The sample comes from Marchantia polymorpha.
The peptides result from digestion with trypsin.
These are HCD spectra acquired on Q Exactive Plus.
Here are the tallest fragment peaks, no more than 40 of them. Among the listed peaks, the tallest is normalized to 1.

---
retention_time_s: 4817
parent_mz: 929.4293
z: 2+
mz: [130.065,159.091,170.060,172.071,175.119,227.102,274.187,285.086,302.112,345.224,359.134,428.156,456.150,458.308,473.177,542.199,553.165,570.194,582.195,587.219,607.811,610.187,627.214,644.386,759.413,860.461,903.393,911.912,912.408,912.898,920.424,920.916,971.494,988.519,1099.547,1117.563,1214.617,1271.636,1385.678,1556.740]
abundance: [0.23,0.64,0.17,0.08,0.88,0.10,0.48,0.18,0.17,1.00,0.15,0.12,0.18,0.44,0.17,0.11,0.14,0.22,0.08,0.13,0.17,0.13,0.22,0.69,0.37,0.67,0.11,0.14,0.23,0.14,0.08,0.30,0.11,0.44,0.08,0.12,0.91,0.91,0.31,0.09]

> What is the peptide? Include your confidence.
WDGNNGPEQTDWLAVR
Confidence: 0.99

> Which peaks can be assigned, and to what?
175.12 -> y1, 274.19 -> y2, 345.22 -> y3, 458.31 -> y4, 644.39 -> y5, 759.41 -> y6, 860.46 -> y7, 988.52 -> y8, 1117.56 -> y9, 1214.62 -> y10, 607.81 -> y10++, 1271.64 -> y11, 1385.68 -> y12, 1556.74 -> y14, 302.11 -> b2, 359.13 -> b3, 473.18 -> b4, 587.22 -> b5, 971.49 -> y8-NH3, 1099.55 -> y9-H2O, 456.15 -> b4-NH3, 570.19 -> b5-NH3, 627.21 -> b6-NH3, 920.42 -> prec-H2O++, 920.92 -> prec-NH3++, 172.07 -> internal-GN, 227.10 -> internal-PE, 159.09 -> immonium W

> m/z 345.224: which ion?
The peak at m/z 345.224 is y3: the last 3 residues (AVR), charge 1+.

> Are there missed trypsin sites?
There are none.

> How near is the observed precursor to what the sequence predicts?
Expected m/z 929.4294; deviation -0.1 ppm.

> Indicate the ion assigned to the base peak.
You are looking at y3 at m/z 345.224, which corresponds to the last 3 residues (AVR), charge 1+.